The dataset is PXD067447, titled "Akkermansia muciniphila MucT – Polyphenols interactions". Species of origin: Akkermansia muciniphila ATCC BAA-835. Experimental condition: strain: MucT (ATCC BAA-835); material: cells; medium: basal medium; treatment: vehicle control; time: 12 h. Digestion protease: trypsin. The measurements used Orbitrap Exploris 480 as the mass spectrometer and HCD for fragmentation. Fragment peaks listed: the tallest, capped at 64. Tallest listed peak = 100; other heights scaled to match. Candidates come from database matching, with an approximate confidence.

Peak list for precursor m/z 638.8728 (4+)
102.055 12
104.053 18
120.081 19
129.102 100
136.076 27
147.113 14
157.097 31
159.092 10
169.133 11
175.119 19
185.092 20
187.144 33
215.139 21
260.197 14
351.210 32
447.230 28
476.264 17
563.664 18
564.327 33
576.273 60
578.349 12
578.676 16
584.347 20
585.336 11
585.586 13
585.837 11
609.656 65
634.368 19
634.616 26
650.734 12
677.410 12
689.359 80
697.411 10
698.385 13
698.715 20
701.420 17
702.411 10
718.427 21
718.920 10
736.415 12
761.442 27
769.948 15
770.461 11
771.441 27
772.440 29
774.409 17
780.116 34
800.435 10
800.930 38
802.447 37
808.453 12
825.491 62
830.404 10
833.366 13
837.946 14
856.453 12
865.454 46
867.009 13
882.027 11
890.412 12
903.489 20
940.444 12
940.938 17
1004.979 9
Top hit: LTPEEIRRLTALQKTILENASR
Confidence in the match: 90%
Modified residues: none; Chemical formula: C110H194N34O35; Theoretical neutral mass: 2551.4446 Da; Precursor mass error: +6.9 ppm; Bond coverage: 9 of 21; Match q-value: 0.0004; Protein match: Sun protein (Amuc_0561, B2UP28); Precursor neutral mass: 2551.462 Da; Order taken from the database: L1-T2, P3-L12, N19-S21
Annotated peaks: 102.055 [E immonium]; 175.119 [y_1+]; 187.144 [a_2+]; 215.139 [b_2+]; 447.230 [y_4+]; 576.273 [y_5+]; 584.347 [b_15+++]; 585.336 [y_20++++]; 585.586 [y_20++++ isotope]; 585.837 [y_20++++ 2nd isotope]; 634.368 [precursor-H2O++++]; 634.616 [precursor-NH3++++]; 689.359 [y_6+]; 697.411 [b_12++]; 761.442 [b_13++]; 780.116 [y_20+++]; 802.447 [y_7+]; 825.491 [b_14++]; 867.009 [b_15-H2O++]; 903.489 [y_8+]